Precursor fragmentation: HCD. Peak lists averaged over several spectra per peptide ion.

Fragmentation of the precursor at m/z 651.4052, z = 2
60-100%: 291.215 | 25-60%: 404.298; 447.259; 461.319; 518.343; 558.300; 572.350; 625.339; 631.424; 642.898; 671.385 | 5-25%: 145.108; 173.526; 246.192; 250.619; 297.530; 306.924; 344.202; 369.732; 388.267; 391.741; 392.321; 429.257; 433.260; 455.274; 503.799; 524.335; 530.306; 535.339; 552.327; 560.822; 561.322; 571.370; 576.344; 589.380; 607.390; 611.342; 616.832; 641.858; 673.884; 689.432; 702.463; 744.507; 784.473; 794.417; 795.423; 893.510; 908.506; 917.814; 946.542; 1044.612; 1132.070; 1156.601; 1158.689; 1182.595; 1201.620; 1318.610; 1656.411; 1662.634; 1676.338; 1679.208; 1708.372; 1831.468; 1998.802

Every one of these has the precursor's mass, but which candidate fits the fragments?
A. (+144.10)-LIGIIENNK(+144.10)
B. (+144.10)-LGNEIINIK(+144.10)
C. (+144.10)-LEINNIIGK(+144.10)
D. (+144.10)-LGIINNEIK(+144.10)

(+144.10)-LGNEIINIK(+144.10), candidate B. Matching b and y ions: 2 for A, 10 for B, 3 for C and 3 for D.

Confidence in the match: almost certain
Assigned peaks: 291.215: y1; 558.300: b4; 404.298: y2; 642.898: precursor-NH3^2; 518.343: y3; 671.385: b5; 631.424: y4; 145.108: intact tag; 1044.612: y8; 744.507: y5; 429.257: b3; 530.306: a4; 784.473: b6